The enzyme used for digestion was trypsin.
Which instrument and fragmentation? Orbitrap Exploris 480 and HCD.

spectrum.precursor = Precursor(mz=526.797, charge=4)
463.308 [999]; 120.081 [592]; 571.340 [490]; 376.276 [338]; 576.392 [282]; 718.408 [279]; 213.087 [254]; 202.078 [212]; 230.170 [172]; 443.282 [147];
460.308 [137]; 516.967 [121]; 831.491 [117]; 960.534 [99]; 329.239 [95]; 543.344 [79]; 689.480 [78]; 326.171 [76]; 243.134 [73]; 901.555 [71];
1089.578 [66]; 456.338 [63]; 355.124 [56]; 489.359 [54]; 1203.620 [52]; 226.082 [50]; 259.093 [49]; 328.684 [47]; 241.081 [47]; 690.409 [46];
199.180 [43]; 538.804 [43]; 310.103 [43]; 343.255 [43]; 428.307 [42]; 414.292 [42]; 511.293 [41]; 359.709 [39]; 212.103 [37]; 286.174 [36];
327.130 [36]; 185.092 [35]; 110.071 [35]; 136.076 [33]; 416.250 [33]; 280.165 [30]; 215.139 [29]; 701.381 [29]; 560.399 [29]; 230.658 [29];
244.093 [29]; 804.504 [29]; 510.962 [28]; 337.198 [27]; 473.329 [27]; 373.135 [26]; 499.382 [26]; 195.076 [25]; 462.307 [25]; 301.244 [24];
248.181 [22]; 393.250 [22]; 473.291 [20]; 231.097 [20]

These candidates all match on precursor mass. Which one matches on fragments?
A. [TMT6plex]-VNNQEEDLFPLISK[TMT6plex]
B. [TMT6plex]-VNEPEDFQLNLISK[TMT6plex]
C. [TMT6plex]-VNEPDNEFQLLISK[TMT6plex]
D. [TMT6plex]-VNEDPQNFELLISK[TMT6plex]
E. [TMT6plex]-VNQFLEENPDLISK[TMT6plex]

E - [TMT6plex]-VNQFLEENPDLISK[TMT6plex]. How many b and y ions match? 6 for A, 7 for B, 7 for C, 6 for D and 14 for E.

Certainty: almost certain, 99%
Marked peaks: 376.276 = y1, 463.308 = y2, 576.392 = y3, 689.480 = y4, 804.504 = y5, 901.555 = y6, 329.239 = b1, 443.282 = b2, 571.340 = b3, 718.408 = b4, 831.491 = b5, 960.534 = b6, 1089.578 = b7, 1203.620 = b8, 701.381 = b4-NH3, 301.244 = a1, 543.344 = a3, 690.409 = a4, 185.092 = internal PD-CO, 212.103 = internal NP, 213.087 = internal PD, 215.139 = internal LE-CO, 226.082 = internal EN-H2O, 231.097 = internal EE-CO, 241.081 = internal EE-H2O, 243.134 = internal LE, 244.093 = internal EN, 259.093 = internal EE, 326.171 = internal PDL, 327.130 = internal NPD, 355.124 = internal EEN-H2O, 373.135 = internal EEN, 120.081 = immonium F, 230.170 = whole tag